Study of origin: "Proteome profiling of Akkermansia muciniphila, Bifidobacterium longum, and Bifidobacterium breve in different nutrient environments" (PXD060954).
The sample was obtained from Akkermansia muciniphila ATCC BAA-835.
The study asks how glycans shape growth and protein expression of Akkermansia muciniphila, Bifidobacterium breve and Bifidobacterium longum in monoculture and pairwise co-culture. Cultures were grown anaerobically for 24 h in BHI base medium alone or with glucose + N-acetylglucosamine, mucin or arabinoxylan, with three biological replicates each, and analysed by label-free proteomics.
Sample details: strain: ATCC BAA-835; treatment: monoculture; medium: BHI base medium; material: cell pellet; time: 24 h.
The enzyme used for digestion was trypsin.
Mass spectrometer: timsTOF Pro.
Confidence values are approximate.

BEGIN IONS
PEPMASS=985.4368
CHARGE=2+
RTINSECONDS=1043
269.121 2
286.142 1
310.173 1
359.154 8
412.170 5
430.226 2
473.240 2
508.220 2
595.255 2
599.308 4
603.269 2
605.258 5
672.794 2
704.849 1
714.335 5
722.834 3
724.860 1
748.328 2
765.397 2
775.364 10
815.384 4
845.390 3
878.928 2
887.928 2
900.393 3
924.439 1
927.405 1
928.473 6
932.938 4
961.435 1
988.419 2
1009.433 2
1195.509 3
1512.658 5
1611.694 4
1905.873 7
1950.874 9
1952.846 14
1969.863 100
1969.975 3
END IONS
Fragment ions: 310.173 [y2], 473.240 [y3], 748.328 [y6], 1009.433 [y8], 1195.509 [y10], 1512.658 [y13], 1611.694 [y14], 359.154 [b4], 605.258 [b6], 775.364 [b8], 961.435 [b10], 1969.863 [precursor]
Peptide matches: {"ATGEVM[+15.9949]GIADNFGM[+15.9949]AYYK": "90%"}
Chemical formula: C86H128N20O29S2; Mass error: -0.4 ppm; Cleavages seen: 8 of 17; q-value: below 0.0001; Precursor neutral mass: 1968.859 Da